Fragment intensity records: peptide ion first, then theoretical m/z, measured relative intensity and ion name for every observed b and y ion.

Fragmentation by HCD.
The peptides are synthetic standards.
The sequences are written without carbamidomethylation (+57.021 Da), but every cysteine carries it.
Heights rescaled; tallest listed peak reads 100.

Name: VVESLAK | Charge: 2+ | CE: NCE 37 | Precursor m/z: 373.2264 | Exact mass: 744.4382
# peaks
* 147.113 -> 65 y1,
* 199.144 -> 18 b2,
* 218.150 -> 100 y2,
* 331.234 -> 20 y3,
* 418.266 -> 25 y4,
* 547.309 -> 21 y5,
* 646.377 -> 9 y6
$$$$

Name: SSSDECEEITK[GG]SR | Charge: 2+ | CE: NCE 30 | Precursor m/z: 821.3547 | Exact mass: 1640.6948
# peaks
* 175.071 -> 19 b2,
* 175.119 -> 10 y1,
* 262.103 -> 1 b3,
* 262.151 -> 37 y2,
* 377.130 -> 16 b4,
* 504.289 -> 32 y3,
* 506.173 -> 14 b5,
* 568.772 -> 6 y8 2+,
* 605.337 -> 100 y4,
* 633.293 -> 3 y9 2+,
* 666.204 -> 5 b6,
* 690.807 -> 3 y10 2+,
* 718.421 -> 58 y5,
* 734.323 -> 8 y11 2+,
* 777.839 -> 3 y12 2+,
* 795.246 -> 7 b7,
* 847.463 -> 64 y6,
* 924.289 -> 9 b8,
* 976.506 -> 59 y7,
* 1037.373 -> 4 b9,
* 1136.536 -> 61 y8,
* 1265.579 -> 19 y9,
* 1380.606 -> 11 y10,
* 1467.638 -> 5 y11
$$$$

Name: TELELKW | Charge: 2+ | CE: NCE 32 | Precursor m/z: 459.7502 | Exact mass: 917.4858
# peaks
* 205.097 -> 29 y1,
* 231.098 -> 100 b2,
* 333.192 -> 72 y2,
* 344.182 -> 7 b3,
* 446.276 -> 36 y3,
* 473.224 -> 9 b4,
* 575.319 -> 19 y4,
* 688.403 -> 49 y5,
* 817.445 -> 5 y6
$$$$

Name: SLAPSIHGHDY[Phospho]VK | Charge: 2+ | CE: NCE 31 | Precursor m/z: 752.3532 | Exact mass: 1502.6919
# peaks
* 147.113 -> 14 y1,
* 201.123 -> 33 b2,
* 246.181 -> 2 y2,
* 272.160 -> 10 b3,
* 468.192 -> 4 y7 2+,
* 489.211 -> 4 y3,
* 568.250 -> 9 y9 2+,
* 604.238 -> 3 y4,
* 616.777 -> 100 y10 2+,
* 629.766 -> 11 b11 2+,
* 652.295 -> 32 y11 2+,
* 679.300 -> 3 b12 2+,
* 741.297 -> 3 y5,
* 798.318 -> 16 y6,
* 935.377 -> 18 y7,
* 1135.493 -> 5 y9,
* 1232.546 -> 27 y10,
* 1303.583 -> 4 y11
$$$$

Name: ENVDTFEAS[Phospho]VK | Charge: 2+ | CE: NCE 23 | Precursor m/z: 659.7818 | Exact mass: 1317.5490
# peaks
* 147.113 -> 12 y1,
* 244.093 -> 47 b2,
* 343.161 -> 20 b3,
* 413.180 -> 18 y3,
* 458.188 -> 5 b4,
* 484.217 -> 17 y4,
* 538.239 -> 8 y9 2+,
* 559.236 -> 6 b5,
* 595.260 -> 13 y10 2+,
* 613.259 -> 27 y5,
* 760.328 -> 59 y6,
* 861.375 -> 41 y7,
* 976.402 -> 100 y8,
* 1075.471 -> 37 y9
$$$$

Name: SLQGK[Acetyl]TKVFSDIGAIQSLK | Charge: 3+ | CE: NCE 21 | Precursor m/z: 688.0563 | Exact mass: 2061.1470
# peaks
* 147.113 -> 6 y1,
* 201.123 -> 15 b2,
* 329.182 -> 7 b3,
* 347.229 -> 6 y3,
* 393.229 -> 7 b7 2+,
* 415.261 -> 7 y8 2+,
* 442.764 -> 11 b8 2+,
* 475.287 -> 7 y4,
* 516.298 -> 17 b9 2+,
* 556.309 -> 8 b5,
* 559.814 -> 9 b10 2+,
* 588.372 -> 9 y5,
* 589.824 -> 11 y11 2+,
* 617.327 -> 54 b11 2+,
* 639.359 -> 2 y12 2+,
* 657.357 -> 4 b6,
* 659.409 -> 17 y6,
* 673.869 -> 34 b12 2+,
* 702.380 -> 13 b13 2+,
* 703.406 -> 6 y13 2+,
* 716.430 -> 100 y7,
* 737.899 -> 8 b14 2+,
* 753.930 -> 12 y14 2+,
* 785.452 -> 10 b7,
* 794.441 -> 2 b15 2+,
* 829.514 -> 16 y8,
* 838.983 -> 7 y15 2+,
* 858.470 -> 7 b16 2+,
* 867.493 -> 68 y16 2+,
* 884.520 -> 18 b8,
* 901.986 -> 2 b17 2+,
* 931.523 -> 53 y17 2+,
* 944.541 -> 13 y9,
* 958.528 -> 2 b18 2+,
* 1031.573 -> 26 y10,
* 1118.620 -> 4 b10,
* 1178.642 -> 16 y11,
* 1233.647 -> 13 b11
$$$$

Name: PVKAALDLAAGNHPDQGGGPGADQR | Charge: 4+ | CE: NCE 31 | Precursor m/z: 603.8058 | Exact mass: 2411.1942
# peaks
* 175.119 -> 7 y1,
* 197.128 -> 9 b2,
* 290.694 -> 2 b6 2+,
* 303.178 -> 83 y2,
* 322.162 -> 82 y6 2+,
* 348.208 -> 30 b7 2+,
* 350.672 -> 17 y7 2+,
* 396.261 -> 7 b4,
* 404.750 -> 24 b8 2+,
* 418.204 -> 14 y3,
* 440.269 -> 17 b9 2+,
* 467.298 -> 10 b5,
* 475.787 -> 3 b10 2+,
* 489.242 -> 14 y4,
* 529.237 -> 2 y11 2+,
* 533.614 -> 3 b16 3+,
* 546.263 -> 47 y5,
* 552.622 -> 3 b17 3+,
* 571.629 -> 3 b18 3+,
* 577.763 -> 12 y12 2+,
* 580.382 -> 12 b6,
* 629.849 -> 2 b13 2+,
* 643.316 -> 38 y6,
* 646.292 -> 11 y13 2+,
* 695.409 -> 43 b7,
* 700.337 -> 12 y7,
* 703.314 -> 4 y14 2+,
* 731.825 -> 33 y15 2+,
* 735.889 -> 4 b15 2+,
* 757.359 -> 11 y8,
* 767.343 -> 100 y16 2+,
* 799.918 -> 5 b16 2+,
* 802.862 -> 74 y17 2+,
* 808.493 -> 20 b8,
* 814.380 -> 13 y9,
* 856.939 -> 5 b18 2+,
* 859.404 -> 9 y18 2+,
* 879.530 -> 8 b9,
* 885.450 -> 24 b19 2+,
* 916.917 -> 6 y19 2+,
* 942.439 -> 10 y10,
* 1057.466 -> 4 y11,
* 1154.518 -> 38 y12
$$$$